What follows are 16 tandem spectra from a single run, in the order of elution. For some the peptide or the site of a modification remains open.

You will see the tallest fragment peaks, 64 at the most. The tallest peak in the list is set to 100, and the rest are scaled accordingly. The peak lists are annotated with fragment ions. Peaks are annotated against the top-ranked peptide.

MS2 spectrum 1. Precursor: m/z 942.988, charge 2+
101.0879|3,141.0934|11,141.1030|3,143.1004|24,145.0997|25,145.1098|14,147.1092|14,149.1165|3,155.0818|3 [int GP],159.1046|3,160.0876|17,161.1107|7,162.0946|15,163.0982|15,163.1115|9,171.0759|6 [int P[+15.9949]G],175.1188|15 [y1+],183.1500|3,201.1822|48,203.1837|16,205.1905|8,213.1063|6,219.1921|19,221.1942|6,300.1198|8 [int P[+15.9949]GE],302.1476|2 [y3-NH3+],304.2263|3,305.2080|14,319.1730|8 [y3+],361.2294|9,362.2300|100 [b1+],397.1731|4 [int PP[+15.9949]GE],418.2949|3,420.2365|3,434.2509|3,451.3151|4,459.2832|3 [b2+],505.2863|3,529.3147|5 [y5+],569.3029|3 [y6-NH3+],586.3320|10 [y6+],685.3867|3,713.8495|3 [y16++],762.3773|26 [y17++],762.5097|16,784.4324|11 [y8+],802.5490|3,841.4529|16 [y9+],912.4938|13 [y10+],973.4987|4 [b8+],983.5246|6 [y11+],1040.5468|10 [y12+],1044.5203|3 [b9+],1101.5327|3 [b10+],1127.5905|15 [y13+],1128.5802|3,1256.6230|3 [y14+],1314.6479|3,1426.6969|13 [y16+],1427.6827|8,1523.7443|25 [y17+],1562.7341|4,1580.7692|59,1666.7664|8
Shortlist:
* [+304.2054]-GPP[+15.9949]GESGAAGPTGPIGSR	medium, 75%

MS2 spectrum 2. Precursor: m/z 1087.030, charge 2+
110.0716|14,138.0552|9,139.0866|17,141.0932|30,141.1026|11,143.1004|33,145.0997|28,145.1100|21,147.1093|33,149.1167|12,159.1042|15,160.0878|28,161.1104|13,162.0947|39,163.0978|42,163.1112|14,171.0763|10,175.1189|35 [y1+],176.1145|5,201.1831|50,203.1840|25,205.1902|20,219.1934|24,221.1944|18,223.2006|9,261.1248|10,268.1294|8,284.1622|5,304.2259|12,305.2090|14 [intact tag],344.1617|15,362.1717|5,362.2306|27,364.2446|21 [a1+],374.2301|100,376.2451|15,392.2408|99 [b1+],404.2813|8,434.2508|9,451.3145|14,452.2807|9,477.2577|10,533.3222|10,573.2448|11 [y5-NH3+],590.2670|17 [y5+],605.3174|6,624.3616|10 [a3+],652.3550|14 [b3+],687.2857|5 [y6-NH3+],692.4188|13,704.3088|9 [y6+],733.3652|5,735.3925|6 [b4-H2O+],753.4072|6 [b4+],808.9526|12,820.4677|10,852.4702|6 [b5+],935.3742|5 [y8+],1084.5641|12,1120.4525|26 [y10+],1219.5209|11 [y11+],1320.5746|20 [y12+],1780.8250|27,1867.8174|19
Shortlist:
* [+304.2054]-SPYTVTVGQAC[+57.0215]NPSAC[+57.0215]R selected as M+1	high, 99%
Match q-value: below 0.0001; Order taken from the database: P2-Y3, G8-Q9, A10-C11, P13-C16

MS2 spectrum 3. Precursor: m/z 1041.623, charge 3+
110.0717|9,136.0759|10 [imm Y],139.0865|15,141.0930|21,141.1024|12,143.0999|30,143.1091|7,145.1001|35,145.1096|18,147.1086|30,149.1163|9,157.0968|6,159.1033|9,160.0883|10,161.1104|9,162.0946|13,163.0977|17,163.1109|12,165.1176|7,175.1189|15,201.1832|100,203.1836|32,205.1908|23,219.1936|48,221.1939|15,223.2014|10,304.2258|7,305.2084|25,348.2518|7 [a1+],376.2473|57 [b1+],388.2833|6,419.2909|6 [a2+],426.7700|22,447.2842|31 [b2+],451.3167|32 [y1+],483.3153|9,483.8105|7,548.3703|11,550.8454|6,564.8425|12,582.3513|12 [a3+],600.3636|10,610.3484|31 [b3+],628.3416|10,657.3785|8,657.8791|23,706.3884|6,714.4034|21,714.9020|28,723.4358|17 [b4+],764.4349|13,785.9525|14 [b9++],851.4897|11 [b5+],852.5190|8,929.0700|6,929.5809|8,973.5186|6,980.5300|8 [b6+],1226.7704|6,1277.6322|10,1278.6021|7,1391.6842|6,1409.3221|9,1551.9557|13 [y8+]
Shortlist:
* [+304.2054]-AAYLQETGK[+304.2054]PLDETLK[+304.2054]K[+304.2054] selected as M+1	high, 99%
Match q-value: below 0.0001; Order taken from the database: T7-K9, P10-K16

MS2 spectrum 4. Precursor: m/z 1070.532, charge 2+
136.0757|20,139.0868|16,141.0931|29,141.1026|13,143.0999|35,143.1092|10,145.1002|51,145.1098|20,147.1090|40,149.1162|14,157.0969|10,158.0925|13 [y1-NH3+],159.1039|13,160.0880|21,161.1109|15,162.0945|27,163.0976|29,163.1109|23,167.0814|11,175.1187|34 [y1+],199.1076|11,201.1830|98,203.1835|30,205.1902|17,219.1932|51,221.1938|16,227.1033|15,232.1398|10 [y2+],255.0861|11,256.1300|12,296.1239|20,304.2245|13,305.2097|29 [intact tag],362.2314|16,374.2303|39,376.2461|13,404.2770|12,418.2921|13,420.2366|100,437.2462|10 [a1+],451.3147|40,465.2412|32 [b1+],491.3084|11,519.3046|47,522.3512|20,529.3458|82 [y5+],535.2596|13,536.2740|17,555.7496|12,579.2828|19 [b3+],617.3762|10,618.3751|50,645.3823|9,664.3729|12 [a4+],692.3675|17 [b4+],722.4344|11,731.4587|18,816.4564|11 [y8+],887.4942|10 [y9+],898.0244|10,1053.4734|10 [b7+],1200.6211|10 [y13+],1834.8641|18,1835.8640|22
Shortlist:
* [+304.2054]-C[+57.0215]GGLSC[+57.0215]NGAAATADLALGR selected as M+1	high, 99%
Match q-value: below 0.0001; Order taken from the database: S5-C6, G8-A10, T12-D14, L15-L17

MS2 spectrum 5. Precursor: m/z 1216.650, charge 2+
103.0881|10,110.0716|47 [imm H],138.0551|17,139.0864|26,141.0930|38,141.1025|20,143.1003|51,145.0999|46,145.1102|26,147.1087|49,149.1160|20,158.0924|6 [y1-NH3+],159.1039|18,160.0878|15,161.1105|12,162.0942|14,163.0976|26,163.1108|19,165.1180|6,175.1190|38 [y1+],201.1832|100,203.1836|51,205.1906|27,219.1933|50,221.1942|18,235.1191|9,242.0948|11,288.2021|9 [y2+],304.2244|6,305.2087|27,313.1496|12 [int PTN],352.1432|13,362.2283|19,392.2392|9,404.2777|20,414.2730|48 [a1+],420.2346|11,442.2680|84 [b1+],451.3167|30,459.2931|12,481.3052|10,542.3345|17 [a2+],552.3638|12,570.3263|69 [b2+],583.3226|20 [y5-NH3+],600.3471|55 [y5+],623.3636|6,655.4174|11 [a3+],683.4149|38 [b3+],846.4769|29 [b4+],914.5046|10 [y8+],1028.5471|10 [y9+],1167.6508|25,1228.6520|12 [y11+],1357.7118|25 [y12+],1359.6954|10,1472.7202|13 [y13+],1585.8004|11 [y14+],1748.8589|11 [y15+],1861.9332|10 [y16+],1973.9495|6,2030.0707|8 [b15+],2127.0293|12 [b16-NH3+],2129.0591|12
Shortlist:
* [+304.2054]-HQLYIDETVNSNIPTNLR selected as M+1	high, 99%
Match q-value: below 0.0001; Order taken from the database: T8-V9, S11-I13, P14-T15

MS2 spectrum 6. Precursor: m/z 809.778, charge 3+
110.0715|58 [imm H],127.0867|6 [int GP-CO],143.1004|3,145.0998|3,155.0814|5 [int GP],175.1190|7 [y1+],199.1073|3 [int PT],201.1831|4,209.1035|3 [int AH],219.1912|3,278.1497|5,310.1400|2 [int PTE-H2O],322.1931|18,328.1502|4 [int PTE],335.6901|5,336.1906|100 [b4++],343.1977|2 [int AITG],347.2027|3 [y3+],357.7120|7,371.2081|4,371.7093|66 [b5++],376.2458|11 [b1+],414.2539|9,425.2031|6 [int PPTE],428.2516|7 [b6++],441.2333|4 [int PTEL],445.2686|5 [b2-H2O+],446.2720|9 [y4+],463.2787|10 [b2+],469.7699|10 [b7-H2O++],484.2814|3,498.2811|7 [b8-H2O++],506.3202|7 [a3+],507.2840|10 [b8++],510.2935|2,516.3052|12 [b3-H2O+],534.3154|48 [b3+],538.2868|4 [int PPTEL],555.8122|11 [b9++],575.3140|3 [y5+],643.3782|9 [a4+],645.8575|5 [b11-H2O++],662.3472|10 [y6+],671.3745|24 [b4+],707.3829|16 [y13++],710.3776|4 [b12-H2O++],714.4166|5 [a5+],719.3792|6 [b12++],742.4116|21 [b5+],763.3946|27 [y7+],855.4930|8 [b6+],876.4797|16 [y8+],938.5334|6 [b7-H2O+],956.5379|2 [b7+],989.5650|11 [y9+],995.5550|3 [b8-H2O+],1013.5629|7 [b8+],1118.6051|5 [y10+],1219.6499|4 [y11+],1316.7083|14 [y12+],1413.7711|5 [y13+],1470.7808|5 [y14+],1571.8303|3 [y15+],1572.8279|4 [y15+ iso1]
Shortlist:
* [+304.2054]-ASAHAITGPPTELITSEVTAR selected as M+1	high, 99%
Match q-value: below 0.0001; Order taken from the database: T19-A20

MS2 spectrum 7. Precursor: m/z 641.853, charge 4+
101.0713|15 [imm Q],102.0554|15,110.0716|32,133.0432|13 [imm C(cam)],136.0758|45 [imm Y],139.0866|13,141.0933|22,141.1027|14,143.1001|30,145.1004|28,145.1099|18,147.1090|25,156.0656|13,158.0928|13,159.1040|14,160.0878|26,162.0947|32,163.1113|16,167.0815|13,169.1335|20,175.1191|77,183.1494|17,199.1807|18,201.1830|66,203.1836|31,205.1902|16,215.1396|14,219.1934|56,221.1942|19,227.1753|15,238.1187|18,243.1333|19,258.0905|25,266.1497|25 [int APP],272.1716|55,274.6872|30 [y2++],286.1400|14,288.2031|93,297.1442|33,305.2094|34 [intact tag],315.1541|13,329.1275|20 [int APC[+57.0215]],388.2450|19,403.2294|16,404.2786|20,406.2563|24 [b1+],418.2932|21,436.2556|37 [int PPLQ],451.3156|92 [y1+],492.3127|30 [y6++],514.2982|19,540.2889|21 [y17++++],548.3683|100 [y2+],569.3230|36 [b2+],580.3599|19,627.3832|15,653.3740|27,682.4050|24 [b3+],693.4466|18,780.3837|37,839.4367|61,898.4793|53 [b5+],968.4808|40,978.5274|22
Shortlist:
* [+304.2054]-TYITDPVSAPC[+57.0215]APPLQPK[+304.2054] selected as M+1	medium, 70%
* [+304.2054]-TYITDPVSAPC[+57.0215]APPLQ[+0.9840]PK[+304.2054]	very low, 5%

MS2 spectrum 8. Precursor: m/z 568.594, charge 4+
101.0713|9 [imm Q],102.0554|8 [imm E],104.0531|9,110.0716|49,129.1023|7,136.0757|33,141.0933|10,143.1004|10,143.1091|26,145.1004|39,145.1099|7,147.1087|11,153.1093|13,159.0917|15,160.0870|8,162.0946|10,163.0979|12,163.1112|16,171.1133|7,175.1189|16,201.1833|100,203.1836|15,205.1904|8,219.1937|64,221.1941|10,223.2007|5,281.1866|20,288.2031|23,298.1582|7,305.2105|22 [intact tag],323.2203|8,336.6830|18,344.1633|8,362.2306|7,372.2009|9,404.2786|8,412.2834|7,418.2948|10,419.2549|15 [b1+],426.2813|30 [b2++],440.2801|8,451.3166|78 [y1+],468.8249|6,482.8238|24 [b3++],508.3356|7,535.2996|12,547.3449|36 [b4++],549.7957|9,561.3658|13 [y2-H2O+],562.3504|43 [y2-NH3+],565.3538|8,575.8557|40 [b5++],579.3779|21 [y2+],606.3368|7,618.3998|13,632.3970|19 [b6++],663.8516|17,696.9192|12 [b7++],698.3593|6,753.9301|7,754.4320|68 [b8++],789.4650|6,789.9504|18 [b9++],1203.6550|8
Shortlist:
* [+304.2054]-NK[+304.2054]LEGLEDALQK[+304.2054] selected as M+1	high, 99%
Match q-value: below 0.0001; Order taken from the database: none

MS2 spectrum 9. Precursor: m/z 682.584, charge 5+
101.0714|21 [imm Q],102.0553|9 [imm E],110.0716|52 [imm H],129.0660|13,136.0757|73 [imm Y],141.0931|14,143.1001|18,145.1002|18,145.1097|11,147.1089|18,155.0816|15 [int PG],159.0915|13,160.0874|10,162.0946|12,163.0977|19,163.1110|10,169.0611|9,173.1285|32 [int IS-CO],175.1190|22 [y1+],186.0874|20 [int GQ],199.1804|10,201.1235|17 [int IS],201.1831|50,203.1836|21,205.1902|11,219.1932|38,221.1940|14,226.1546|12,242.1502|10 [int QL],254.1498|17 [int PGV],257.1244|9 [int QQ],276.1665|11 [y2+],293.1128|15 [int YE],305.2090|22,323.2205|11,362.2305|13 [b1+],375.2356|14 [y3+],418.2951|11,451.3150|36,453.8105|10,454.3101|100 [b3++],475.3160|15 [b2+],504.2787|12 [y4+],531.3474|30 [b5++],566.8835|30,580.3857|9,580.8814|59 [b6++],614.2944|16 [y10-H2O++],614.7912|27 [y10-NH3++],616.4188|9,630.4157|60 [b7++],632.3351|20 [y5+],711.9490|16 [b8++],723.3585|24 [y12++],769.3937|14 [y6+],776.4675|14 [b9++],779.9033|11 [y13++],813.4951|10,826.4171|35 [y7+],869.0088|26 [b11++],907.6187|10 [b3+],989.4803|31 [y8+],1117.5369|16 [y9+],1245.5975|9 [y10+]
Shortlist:
* [+304.2054]-GLK[+304.2054]PGVVYEGQLISIQQYGHQEVTR selected as M+1	high, 99%
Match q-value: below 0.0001; Order taken from the database: P4-G5, G10-Q11, S14-I15

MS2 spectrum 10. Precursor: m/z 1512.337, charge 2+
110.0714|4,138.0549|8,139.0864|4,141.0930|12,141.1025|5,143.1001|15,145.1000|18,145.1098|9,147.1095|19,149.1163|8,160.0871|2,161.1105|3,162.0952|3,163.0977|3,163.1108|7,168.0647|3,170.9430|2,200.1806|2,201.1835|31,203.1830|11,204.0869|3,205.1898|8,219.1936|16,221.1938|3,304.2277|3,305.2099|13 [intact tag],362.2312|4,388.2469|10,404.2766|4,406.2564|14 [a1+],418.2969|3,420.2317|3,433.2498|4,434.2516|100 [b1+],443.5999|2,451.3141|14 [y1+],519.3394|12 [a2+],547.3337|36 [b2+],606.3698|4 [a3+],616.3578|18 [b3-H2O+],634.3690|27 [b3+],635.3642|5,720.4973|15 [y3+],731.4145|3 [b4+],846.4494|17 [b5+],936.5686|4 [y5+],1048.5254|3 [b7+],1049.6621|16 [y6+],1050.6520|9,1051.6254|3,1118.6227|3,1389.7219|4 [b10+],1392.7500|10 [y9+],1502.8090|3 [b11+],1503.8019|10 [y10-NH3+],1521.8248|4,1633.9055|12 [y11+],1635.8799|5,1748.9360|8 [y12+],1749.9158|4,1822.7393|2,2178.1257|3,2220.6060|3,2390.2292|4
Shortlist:
* [+304.2054]-EISPDTTLLDLQNNDISELRK[+304.2054] selected as M+1	high, 99%
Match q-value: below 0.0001; Order taken from the database: N13-D15, S17-E18, L19-R20

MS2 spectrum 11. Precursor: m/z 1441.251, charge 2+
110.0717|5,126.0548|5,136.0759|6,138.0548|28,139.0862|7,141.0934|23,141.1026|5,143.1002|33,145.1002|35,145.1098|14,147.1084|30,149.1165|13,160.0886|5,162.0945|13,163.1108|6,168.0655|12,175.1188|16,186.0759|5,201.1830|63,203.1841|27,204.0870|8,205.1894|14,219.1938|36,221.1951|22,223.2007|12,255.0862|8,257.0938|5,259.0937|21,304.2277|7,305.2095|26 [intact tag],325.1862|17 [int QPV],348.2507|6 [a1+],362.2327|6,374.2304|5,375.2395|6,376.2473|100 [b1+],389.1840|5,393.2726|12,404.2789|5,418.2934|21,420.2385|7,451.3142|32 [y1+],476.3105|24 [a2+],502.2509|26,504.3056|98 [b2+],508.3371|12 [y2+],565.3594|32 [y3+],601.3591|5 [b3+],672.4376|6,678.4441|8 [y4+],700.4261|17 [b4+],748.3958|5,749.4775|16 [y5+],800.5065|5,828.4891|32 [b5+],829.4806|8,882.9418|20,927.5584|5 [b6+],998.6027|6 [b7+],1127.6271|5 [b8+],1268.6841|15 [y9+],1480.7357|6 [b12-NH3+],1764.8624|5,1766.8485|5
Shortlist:
* [+304.2054]-AQPVQVAEGSEPDGFWEALGGK[+304.2054] selected as M+1	high, 99%
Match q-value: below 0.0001; Order taken from the database: G9-D13, G14-E17

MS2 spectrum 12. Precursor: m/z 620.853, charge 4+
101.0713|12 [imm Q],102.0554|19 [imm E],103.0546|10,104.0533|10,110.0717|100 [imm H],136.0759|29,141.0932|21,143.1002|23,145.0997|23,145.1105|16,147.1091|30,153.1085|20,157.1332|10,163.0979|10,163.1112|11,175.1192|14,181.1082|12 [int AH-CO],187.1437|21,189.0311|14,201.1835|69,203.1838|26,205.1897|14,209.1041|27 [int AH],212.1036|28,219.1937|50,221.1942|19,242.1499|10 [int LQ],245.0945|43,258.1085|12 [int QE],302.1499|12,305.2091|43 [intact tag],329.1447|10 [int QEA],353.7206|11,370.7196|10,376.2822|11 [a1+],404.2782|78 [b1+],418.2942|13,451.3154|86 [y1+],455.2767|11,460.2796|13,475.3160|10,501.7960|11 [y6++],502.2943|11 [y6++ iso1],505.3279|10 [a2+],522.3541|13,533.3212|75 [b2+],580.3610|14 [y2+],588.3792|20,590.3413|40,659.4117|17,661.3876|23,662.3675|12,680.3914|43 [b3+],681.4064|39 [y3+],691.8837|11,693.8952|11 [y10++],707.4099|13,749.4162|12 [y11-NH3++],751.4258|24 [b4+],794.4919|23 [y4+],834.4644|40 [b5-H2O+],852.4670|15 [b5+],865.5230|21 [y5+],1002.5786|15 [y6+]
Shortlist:
* [+304.2054]-VEFATLQEALAHALTEK[+304.2054] selected as M+1	fairly high, 95%
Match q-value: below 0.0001; Order taken from the database: L6-Q7, E8-A11

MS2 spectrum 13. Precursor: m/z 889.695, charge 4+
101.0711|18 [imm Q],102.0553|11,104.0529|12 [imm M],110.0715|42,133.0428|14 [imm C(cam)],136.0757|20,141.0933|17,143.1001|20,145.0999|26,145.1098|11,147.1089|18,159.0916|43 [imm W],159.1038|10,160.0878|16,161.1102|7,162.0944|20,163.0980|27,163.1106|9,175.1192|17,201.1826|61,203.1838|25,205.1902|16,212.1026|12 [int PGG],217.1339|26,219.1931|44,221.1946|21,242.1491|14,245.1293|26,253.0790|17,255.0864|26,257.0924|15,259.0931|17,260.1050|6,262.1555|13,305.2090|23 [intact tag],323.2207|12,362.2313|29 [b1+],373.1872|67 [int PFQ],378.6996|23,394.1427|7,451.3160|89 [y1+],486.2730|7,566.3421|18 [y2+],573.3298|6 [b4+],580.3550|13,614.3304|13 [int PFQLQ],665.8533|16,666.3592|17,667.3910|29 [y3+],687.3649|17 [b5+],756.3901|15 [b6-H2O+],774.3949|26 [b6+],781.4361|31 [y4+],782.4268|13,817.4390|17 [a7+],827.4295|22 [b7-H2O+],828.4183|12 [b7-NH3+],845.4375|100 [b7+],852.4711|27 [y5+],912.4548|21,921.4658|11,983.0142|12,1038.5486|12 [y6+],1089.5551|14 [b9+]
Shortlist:
* [+304.2054]-GPGGNSAPFQLQM[+15.9949]FDIVC[+57.0215]STSWANTDK[+304.2054] selected as M+3	fairly high, 85%
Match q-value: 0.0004; Order taken from the database: P2-G4, P8-F9, Q10-S21

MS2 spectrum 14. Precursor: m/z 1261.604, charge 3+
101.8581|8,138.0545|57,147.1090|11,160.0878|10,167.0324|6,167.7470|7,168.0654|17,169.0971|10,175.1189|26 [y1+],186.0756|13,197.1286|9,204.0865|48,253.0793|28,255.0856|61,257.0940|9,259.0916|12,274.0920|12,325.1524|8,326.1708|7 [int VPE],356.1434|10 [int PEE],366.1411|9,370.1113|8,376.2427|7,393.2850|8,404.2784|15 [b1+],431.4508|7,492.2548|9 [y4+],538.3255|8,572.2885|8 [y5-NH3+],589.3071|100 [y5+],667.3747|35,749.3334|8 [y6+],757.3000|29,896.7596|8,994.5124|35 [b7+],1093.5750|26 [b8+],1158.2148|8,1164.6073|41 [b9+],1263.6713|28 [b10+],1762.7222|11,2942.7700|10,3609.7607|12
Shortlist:
* [+304.2054]-VSGISMDVAVPEETGQDPALEVEQC[+57.0215]SC[+57.0215]PPGYR selected as M+1	fairly high, 85%
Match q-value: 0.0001; Order taken from the database: S2-D7, P11-S26, P29-Y31

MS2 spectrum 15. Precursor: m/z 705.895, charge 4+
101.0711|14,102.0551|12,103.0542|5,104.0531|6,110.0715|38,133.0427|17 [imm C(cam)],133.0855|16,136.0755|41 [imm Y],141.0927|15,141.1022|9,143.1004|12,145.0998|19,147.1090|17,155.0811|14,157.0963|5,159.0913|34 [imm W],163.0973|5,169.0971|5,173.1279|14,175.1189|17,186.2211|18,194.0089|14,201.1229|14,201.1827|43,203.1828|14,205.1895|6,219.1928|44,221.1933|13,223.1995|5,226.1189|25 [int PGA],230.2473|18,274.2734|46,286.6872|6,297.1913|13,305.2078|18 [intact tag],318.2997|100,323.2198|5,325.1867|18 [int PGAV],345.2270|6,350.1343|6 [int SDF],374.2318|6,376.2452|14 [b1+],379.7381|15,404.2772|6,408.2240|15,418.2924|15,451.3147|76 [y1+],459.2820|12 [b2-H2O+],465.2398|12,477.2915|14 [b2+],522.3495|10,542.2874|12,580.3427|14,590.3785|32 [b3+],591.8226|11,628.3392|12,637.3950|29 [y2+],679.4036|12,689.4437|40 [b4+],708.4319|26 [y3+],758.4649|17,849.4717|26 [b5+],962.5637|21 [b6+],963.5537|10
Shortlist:
* [+304.2054]-ATLVC[+57.0215]LISDFYPGAVTVAWK[+304.2054] selected as M+1	fairly high, 90%
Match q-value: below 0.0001; Order taken from the database: I7-V17

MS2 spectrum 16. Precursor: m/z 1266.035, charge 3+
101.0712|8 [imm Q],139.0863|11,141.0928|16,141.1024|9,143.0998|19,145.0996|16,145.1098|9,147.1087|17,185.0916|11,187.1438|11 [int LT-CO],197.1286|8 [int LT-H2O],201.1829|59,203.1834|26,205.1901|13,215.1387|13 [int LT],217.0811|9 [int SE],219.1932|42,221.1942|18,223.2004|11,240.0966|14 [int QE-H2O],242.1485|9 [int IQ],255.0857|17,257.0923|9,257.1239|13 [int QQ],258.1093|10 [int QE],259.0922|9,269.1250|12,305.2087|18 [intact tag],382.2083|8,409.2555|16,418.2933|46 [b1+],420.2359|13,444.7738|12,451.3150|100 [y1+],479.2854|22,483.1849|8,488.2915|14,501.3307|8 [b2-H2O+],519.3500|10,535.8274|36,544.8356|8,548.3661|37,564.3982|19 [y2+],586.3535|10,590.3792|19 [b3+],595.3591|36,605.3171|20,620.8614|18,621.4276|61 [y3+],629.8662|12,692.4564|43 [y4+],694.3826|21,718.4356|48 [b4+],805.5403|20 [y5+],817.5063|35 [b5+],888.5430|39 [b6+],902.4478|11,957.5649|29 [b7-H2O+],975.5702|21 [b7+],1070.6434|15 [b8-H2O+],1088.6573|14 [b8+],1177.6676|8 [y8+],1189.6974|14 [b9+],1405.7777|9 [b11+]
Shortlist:
* [+304.2054]-LTAQVASLTSELTTLNATIQQQDQELAGLK[+304.2054] selected as M+2	medium, 75%
* [+304.2054]-LTAQVASLTSELTTLN[+0.9840]ATIQQQDQELAGLK[+304.2054] selected as M+1	very low, 15%

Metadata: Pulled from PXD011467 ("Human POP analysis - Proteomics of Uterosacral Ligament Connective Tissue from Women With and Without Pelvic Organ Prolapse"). The sample derives from Homo sapiens. The sample: material: uterosacral ligament connective tissue. Enzymatic digestion was performed using trypsin. MS used: Q Exactive.